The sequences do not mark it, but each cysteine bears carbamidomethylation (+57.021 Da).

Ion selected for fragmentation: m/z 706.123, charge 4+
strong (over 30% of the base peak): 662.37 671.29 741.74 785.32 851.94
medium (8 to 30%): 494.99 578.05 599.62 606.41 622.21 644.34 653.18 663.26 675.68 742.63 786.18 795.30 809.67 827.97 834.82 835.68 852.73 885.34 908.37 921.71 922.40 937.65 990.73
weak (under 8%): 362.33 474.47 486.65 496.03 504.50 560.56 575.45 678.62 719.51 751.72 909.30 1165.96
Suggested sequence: [Acetyl]-QVAVRPQSVFVSPPPKDNNLSCALR
Reliability: 65%
Runners-up: -
Neutral mass: 2820.463 Da
Fragment assignments: y23 3+ at 851.94; y13 2+ at 741.74; y14 2+ at 785.32; b12 2+ at 671.29; y15 2+ at 834.82; y22 3+ at 827.97; b8 or y16 2+ at 908.37; y11 2+ at 644.34; y5 at 606.41; b10 2+ at 578.05; b9 2+ at 504.50; y8 2+ at 474.47

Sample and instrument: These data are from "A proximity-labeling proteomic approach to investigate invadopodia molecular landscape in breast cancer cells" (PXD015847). Sample source (organism): Homo sapiens. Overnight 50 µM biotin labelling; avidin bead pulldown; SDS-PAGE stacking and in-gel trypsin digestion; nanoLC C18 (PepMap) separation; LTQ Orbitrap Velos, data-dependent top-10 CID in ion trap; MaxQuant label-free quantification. Experimental condition: strain: MDA-MB-231; material: cells; extract: avidin pulldown of biotinylated proteins. The protease used was trypsin. Run on LTQ Orbitrap Velos. The fragment scans are low resolution (about ±0.5 m/z).